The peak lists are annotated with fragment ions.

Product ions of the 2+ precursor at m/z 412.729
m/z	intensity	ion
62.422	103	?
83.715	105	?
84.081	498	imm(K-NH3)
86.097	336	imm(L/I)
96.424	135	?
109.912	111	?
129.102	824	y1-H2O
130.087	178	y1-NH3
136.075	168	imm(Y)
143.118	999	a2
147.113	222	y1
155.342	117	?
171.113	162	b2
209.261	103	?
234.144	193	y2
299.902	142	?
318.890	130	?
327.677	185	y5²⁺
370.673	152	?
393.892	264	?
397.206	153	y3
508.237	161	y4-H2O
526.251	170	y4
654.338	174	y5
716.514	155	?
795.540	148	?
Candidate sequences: {"GLKEYSK": "confident"}
Formula: C37H61N9O12
Calculated mass: 823.4440 Da
Matched intensity: 73%
Bonds covered: 5 of 6
Protein: ATP synthase subunit a (atpB, A0ABN3ZEI7)
Position in protein: 136-142
Protein's organism: Bacillus atrophaeus

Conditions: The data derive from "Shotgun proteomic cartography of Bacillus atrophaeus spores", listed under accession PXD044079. The sample comes from Bacillus atrophaeus ATCC 9372. Experimental condition: strain: ATCC 9372; material: spores; extract: SDS-PAGE single band, trypsin digest. Enzyme: trypsin. Mass spectrometer: Q Exactive HF.